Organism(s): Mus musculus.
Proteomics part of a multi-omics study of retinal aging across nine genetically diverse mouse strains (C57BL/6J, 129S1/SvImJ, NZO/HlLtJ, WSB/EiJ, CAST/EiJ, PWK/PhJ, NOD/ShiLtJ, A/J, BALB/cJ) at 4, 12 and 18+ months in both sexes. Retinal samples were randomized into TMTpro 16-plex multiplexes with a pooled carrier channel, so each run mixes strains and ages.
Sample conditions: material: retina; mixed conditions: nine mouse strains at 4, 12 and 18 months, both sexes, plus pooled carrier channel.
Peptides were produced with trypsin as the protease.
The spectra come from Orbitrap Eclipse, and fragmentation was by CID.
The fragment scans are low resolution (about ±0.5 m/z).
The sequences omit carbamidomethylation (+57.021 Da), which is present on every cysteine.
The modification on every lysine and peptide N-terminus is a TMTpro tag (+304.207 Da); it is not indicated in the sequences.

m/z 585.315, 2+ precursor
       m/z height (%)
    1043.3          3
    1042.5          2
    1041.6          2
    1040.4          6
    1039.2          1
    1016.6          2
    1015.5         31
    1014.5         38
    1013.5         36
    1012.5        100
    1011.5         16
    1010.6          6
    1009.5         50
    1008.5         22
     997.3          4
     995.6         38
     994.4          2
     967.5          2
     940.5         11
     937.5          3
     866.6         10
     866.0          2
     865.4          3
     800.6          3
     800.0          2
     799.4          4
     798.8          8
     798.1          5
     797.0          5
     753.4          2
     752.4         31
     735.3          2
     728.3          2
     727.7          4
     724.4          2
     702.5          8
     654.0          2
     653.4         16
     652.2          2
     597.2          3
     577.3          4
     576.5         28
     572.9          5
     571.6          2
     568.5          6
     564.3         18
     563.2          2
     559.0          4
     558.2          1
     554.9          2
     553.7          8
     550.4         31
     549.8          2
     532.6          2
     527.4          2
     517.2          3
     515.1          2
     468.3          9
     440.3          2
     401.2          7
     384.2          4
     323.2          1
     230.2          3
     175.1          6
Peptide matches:
- YNAVNER | 90%
PTMs: only the fixed ones
Calculated monoisotopic mass: 1168.6161 Da
Protein: Rootletin (Crocc, Q8CJ40)
Protein positions: 113-119
Taxon: Mus musculus
Measured neutral mass: 1168.615 Da
Peak identities: 175.1 y1, 517.2 y4, 702.5 y6, 468.3 b1, 653.4 b3, 752.4 b4, 866.6 b5, 995.6 b6, 401.2 y3-NH3, 564.3 b2-H2O, 967.5 a6, 576.5 parent-H2O(2+), 753.4 b4+i